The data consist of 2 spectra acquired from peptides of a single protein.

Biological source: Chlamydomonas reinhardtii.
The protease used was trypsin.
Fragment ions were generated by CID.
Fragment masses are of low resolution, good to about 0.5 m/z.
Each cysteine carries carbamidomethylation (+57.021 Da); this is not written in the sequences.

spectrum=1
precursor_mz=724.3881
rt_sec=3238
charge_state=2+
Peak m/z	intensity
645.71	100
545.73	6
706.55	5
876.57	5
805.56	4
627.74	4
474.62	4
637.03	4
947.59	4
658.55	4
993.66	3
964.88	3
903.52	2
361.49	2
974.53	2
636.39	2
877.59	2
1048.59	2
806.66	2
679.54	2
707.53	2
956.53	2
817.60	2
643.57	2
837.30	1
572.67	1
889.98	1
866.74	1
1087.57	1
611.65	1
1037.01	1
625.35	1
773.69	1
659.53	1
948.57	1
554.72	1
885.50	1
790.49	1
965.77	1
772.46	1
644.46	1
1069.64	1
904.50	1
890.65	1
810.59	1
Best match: SAPGSTAAFIALWR
P(correct): 0.99
Fragment assignments: 645.71: y12++, 876.57: y7, 805.56: y6, 947.59: y8, 658.55: y5, 903.52: b10, 361.49: y2, 974.53: b11, 877.59: y7 isotope, 806.66: y6 isotope, 659.53: y5 isotope, 948.57: y8 isotope, 904.50: b10 isotope

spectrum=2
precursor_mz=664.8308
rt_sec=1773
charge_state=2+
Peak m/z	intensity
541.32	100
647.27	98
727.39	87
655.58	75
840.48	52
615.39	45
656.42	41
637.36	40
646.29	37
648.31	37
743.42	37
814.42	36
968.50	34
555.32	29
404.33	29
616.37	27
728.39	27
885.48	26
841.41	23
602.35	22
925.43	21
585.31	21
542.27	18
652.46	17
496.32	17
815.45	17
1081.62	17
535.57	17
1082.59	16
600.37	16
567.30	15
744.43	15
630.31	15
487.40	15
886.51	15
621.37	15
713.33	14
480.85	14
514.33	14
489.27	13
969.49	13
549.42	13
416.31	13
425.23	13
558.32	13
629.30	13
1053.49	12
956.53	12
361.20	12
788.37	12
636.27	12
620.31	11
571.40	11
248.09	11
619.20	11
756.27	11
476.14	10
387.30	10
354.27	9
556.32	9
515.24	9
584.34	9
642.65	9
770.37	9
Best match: SCLQLWHQTR
P(correct): 0.99
Fragment assignments: 541.32: y4, 727.39: y5, 655.58: prec-H2O++, 840.48: y6, 968.50: y7, 404.33: y3, 728.39: y5 isotope, 841.41: y6 isotope, 602.35: b5, 925.43: b7, 585.31: b5-NH3, 542.27: y4 isotope, 1081.62: y8, 621.37: y9++, 489.27: b4, 969.49: y7 isotope, 1053.49: b8, 361.20: b3, 788.37: b6, 248.09: b2, 584.34: b5-H2O, 770.37: b6-H2O

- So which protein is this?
  SAP domain-containing protein (CHLRE_13g607500v5, A0A2K3D1K3).

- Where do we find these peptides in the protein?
  SCLQLWHQTR (419-428), SAPGSTAAFIALWR (439-452).

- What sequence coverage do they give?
  Coverage: 24 of 694 residues, 3%.